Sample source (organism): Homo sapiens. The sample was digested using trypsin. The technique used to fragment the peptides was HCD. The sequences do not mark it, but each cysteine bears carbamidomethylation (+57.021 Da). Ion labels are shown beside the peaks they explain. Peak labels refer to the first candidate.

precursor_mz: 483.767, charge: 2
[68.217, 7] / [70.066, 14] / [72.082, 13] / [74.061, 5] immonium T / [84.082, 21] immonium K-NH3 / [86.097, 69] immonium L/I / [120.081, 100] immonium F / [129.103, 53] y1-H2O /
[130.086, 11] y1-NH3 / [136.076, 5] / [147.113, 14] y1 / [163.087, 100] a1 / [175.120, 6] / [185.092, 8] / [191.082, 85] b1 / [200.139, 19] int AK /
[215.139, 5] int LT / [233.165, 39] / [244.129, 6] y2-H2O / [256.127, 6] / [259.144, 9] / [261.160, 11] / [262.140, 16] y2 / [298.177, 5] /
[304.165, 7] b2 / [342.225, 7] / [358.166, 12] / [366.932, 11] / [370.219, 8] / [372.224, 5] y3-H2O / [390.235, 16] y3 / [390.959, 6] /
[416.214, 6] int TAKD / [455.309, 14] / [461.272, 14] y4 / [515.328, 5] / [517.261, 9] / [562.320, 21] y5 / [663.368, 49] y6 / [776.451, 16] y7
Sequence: [Carbamyl]-FLTTAKDK
Match probability: 99%
Modified residues: carbamylation on the N-terminus | Formula: C43H71N11O14 | Monoisotopic mass: 965.5182 Da | Intensity explained: 77% | Bond coverage: 7 of 7 | From protein: Complement C3 (C3, P01024) | Location: 1210-1217 | Species: Homo sapiens | Stretches of unproven order: none